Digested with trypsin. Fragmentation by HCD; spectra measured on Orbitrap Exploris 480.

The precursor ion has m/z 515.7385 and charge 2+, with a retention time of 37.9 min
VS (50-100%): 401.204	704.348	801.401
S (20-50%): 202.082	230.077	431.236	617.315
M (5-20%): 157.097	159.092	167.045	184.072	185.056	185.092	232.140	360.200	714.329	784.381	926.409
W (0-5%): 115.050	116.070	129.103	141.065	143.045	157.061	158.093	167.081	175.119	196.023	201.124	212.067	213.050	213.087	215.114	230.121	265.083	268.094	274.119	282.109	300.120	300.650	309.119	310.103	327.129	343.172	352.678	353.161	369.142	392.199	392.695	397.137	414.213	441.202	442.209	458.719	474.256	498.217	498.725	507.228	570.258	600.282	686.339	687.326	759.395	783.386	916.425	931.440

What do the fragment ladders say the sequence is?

Precursor m/z 515.7385, charge 2+, neutral mass 1029.462 Da.

y series, read from the C-terminus, beginning at water plus a proton (19.018):
y1 175.119: +156.101 = R
y2 232.140: +57.021 = G
y3 360.200: +128.060 = Q
y4 431.236: +71.036 = A
y5 617.315: +186.079 = W
y6 704.348: +87.033 = S
y7 801.401: +97.053 = P
y8 916.425: +115.024 = D
The last y ion falls 114.04 short of MH+, which corresponds to N

b ladder from the N-terminus, baseline proton = 1.007:
b2 230.077: +229.070 = a gap that may be D + N (this step gives no order)
b3 327.129: +97.052 = P

It matches NDPSWAQGR, which is 1029.463 Da by calculation.

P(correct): 99%
Assignments: y7 at 801.401; y7^2+ at 401.204; y6 at 704.348; y5 at 617.315; y4 at 431.236; a2 at 202.082; b2 at 230.077; internal PS at 185.092; internal PS-28 at 157.097; imm W at 159.092; y3 at 360.200; y2 at 232.140; y7-17 at 784.381; b3 at 327.129; y1 at 175.119; y7-18 at 783.386; y6-18 at 686.339; b2-17 at 213.050; b2-18 at 212.067; y8 at 916.425; parent-17^2+ at 507.228; y7-18^2+ at 392.199; y3-17 at 343.172; b3-17 at 310.103; y5-17^2+ at 300.650; internal DPS-18 at 282.109; y6-17 at 687.326; internal SW at 274.119; internal DPS at 300.120; b4-17 at 397.137; internal PS-18 at 167.081; y1-17 at 158.093; internal DP at 213.087; internal PSWA at 442.209; y7-17^2+ at 392.695; b3-18 at 309.119; y6^2+ at 352.678; y4-17 at 414.213; y2-17 at 215.114; y8^2+ at 458.719